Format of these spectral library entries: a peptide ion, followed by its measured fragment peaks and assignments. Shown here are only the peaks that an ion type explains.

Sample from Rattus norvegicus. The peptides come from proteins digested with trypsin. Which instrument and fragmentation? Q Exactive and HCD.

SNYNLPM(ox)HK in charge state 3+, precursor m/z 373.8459
147.112	0.278 <y1+>
174.087	0.039 <a2+>
185.055	0.120 <b2-NH3+>
202.082	0.297 <b2+>
232.633	0.048 <y4-CH4SO++>
264.633	0.083 <y4++>
266.161	0.180 <y2-H2O+>
284.170	0.384 <y2+>
321.174	0.045 <y5++>
365.144	0.042 <b3+>
367.207	0.090 <y3-CH4SO+>
382.152	0.103 <internal PM(ox)H>
392.155	0.040 <internal NYN>
431.202	0.144 <y3+>
462.158	0.094 <b4-NH3+>
464.260	0.617 <y4-CH4SO+>
508.237	0.041 <y8-NH3++>
510.247	0.155 <y4-H2O+>
528.258	1.000 <y4+>
577.343	0.158 <y5-CH4SO+>
641.342	0.247 <y5+>
691.385	0.128 <y6-CH4SO+>
738.364	0.076 <y6-NH3+>
755.380	0.137 <y6+>
Assignment confidence: 0.99

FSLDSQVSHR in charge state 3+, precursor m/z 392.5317
158.092	0.032 <y1-NH3+>
173.128	1.000 <internal SL-CO>
175.071	0.032 <internal DS-CO>
175.119	0.473 <y1+>
183.112	0.110 <internal SL-H2O>
185.056	0.037 <internal DS-H2O>
200.108	0.032 <y3++>
201.123	0.356 <internal SL>
203.067	0.082 <internal DS>
207.113	0.425 <a2+>
216.097	0.124 <internal SQ>
217.097	0.036 <b2-H2O+>
225.097	0.117 <internal SH>
229.118	0.151 <internal LD>
235.107	0.174 <b2+>
304.667	0.034 <y5-H2O++>
305.159	0.110 <y5-NH3++>
312.177	0.213 <y2+>
313.115	0.056 <internal DSQ-H2O>
315.166	0.035 <internal SQV>
316.148	0.162 <internal SLD>
331.124	0.070 <internal DSQ>
357.189	0.125 <y6++>
382.181	0.056 <y3-NH3+>
399.209	0.984 <y3+>
403.181	0.032 <internal SLDS>
406.191	0.091 <y7-NH3++>
414.701	0.169 <y7++>
471.243	0.067 <y8++>
498.278	0.726 <y4+>
514.759	0.085 <y9++>
609.309	0.106 <y5-NH3+>
626.337	0.206 <y5+>
696.341	0.140 <y6-NH3+>
713.368	0.629 <y6+>
810.388	0.105 <y7-H2O+>
811.371	0.175 <y7-NH3+>
828.395	0.937 <y7+>
Assignment confidence: 0.99

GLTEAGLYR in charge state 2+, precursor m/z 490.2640
143.118	0.501 <a2+>
158.093	0.029 <y1-NH3+>
171.113	0.167 <b2+>
175.119	0.277 <y1+>
197.128	0.064 <internal LT-H2O>
203.102	0.197 <internal TE-CO>
213.087	0.094 <internal TE-H2O>
215.138	0.050 <internal LT>
231.097	0.184 <internal TE>
242.149	0.071 <internal AGL>
254.149	0.110 <b3-H2O+>
321.156	0.112 <y2-NH3+>
338.180	0.128 <y2+>
383.191	0.032 <b4-H2O+>
454.225	0.030 <b5-H2O+>
508.288	0.468 <y4+>
579.324	1.000 <y5+>
690.355	0.074 <y6-H2O+>
708.367	0.456 <y6+>
809.415	0.599 <y7+>
Assignment confidence: 0.99

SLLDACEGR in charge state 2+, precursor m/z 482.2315
158.092	0.045 <y1-NH3+>
173.128	1.000 <a2+>
175.119	0.078 <y1+>
199.180	0.075 <internal LL-CO>
201.123	0.441 <b2+>
227.175	0.032 <internal LL>
229.118	0.070 <internal LD>
232.140	0.143 <y2+>
314.206	0.029 <b3+>
361.185	0.046 <y3+>
464.191	0.128 <y4+>
535.229	0.652 <y5+>
632.244	0.042 <y6-H2O+>
633.233	0.045 <y6-NH3+>
650.255	0.832 <y6+>
745.333	0.034 <y7-H2O+>
763.339	0.814 <y7+>
Assignment confidence: 0.99

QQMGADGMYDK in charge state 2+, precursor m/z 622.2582
147.112	0.503 <y1+>
239.113	0.377 <b2-H2O+>
240.097	0.528 <b2-NH3+>
244.129	0.093 <y2-H2O+>
257.122	0.178 <b2+>
262.139	0.511 <y2+>
304.096	0.094 <internal DGM>
371.138	0.224 <b3-NH3+>
425.202	0.644 <y3+>
428.158	0.111 <b4-NH3+>
556.241	0.114 <y4+>
613.747	0.511 <p-NH3++>
614.247	0.614 <p-NH3++ isotope>
670.259	0.287 <b7-H2O+>
728.293	0.577 <y6+>
799.325	0.175 <y7+>
801.303	0.218 <b8-H2O+>
802.293	0.081 <b8-NH3+>
856.346	1.000 <y8+>
987.390	0.701 <y9+>
Assignment confidence: 0.99